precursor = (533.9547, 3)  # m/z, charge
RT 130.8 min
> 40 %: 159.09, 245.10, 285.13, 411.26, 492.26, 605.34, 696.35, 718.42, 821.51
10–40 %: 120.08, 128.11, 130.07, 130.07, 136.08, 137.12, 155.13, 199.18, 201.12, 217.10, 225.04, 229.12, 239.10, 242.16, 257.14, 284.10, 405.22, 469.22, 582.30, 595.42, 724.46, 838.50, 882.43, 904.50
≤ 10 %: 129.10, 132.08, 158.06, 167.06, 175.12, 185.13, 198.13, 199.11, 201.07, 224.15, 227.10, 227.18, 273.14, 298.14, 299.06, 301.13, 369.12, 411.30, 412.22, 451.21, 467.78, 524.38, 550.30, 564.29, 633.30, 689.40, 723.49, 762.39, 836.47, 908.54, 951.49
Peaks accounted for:
155.13 → y1
242.16 → y2
405.22 → y3
492.26 → y4
605.34 → y5
718.42 → y6
904.50 → y7
285.13 → b2
469.22 → b4
582.30 → b5
696.35 → b6
882.43 → b7
137.12 → y1-H2O
224.15 → y2-H2O
451.21 → b4-H2O
564.29 → b5-H2O
257.14 → a2
199.18 → int(LI-CO)
201.12 → int(SI)
227.18 → int(LI)
273.14 → int(NW-CO)
301.13 → int(NW)
412.22 → int(PSIN)
120.08 → immonium F
136.08 → immonium Y
159.09 → immonium W
Possible peptides:
  HFPSINWLISYSK(+8.01) 99%
Formula: C71[13C]6H110N16[15N]2O19
Theoretical neutral mass: 1598.8337 Da
Error: +5.4 ppm
Share of listed intensity explained: 53%
Backbone bonds with an ion: 10 of 12
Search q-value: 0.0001
Neutral mass: 1598.842 Da
Stretches of unproven order: H1-F2, P3-S4

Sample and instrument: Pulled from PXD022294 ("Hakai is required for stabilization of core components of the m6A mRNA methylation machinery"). Taxon: Drosophila melanogaster. Sample conditions: strain: S2R+; material: cells; silac mix: Hakai knockdown (heavy) vs lacZ control knockdown (light), forward. enzyme=trypsin. Spectra from Q Exactive Plus, fragmentation method HCD.